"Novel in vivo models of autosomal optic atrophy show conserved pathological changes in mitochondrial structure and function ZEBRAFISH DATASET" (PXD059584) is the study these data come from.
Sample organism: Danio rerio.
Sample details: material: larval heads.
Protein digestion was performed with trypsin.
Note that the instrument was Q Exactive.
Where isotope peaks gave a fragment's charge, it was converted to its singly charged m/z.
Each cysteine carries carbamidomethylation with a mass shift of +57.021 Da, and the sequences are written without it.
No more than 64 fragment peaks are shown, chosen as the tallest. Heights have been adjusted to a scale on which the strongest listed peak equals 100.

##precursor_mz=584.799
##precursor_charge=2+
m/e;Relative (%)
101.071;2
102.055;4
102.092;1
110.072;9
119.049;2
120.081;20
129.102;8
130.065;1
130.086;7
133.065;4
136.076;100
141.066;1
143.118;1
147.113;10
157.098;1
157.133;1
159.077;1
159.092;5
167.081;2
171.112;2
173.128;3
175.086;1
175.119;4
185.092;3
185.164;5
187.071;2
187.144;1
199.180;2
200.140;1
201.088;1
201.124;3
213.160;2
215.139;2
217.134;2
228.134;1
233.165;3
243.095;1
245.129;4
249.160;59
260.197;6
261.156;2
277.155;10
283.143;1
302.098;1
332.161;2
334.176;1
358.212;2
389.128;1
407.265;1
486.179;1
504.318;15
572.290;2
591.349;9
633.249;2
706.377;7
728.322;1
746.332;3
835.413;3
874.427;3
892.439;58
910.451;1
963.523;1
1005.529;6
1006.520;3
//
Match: YLGEDSPFLK [99%]
Mods: none | Cleavages seen: 9 of 9 | Organism: Danio rerio | Observed mass: 1167.583 Da | Residues whose order the peaks leave open: none
Peak identities: imm E at 102.06, imm F at 120.08, y1-H2O at 129.10, y1-NH3 at 130.09, imm Y at 136.08, int LG-CO at 143.12, y1 at 147.11, int SP-CO at 157.10, int GE-CO at 159.08, int SP-H2O at 167.08, int LG at 171.11, int SP at 185.09, int GE at 187.07, int PF-CO at 217.13, int PF at 245.13, a2 at 249.16, y2 at 260.20, b2 at 277.16, int GED at 302.10, int SPF at 332.16, b3 at 334.18, int PFL at 358.21, int GEDS at 389.13, y3 at 407.27, y4 at 504.32, y5 at 591.35, y6 at 706.38, y7 at 835.41, y8-H2O at 874.43, y8 at 892.44, y9 at 1005.53